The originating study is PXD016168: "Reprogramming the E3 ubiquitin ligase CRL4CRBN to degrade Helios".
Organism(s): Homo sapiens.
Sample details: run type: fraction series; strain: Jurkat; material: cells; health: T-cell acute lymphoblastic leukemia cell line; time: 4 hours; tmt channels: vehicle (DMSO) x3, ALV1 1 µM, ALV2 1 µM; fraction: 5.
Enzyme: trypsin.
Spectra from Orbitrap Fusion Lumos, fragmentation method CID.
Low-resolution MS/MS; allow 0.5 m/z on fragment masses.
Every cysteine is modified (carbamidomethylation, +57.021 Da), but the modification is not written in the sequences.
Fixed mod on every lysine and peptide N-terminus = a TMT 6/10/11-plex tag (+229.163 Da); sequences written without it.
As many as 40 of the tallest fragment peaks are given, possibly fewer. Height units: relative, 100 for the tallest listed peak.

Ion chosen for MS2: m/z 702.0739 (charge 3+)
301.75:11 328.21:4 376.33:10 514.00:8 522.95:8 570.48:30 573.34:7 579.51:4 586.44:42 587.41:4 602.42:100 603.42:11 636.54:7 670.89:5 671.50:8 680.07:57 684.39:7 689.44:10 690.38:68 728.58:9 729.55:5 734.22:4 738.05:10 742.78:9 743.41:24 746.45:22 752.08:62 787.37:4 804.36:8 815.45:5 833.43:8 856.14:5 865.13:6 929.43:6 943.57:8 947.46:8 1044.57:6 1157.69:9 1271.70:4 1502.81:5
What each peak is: 376.33 y1, 602.42 y3, 301.75 y3++, 689.44 y4, 746.45 y5, 833.43 y6, 947.46 y7, 586.44 b4, 943.57 b7, 1044.57 b8, 522.95 b8++, 1157.69 b9, 579.51 b9++, 1271.70 b10, 636.54 b10++, 680.07 b11++, 1502.81 b13, 752.08 b13++, 865.13 b15++, 815.45 y6-H2O, 929.43 y7-H2O, 514.00 b8-H2O++, 570.48 b9-H2O++, 670.89 b11-H2O++, 856.14 b15-H2O++, 743.41 b13-H2O++ or b13-NH3++, 587.41 b4 isotope, 603.42 y3 isotope
Candidates, best first:
#1 SLGVLPFTLNSGSPEK (0.99)
Modifications: only the fixed ones; Formula: C90[13C]8H160N20[15N]2O28; Monoisotopic mass: 2103.1982 Da; Matched intensity: 77%; Backbone bonds with an ion: 9 of 15; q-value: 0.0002; Organism: Homo sapiens; Neutral mass: 2103.200 Da; Order not shown by the fragments: S1-V4, L5-F7, P14-E15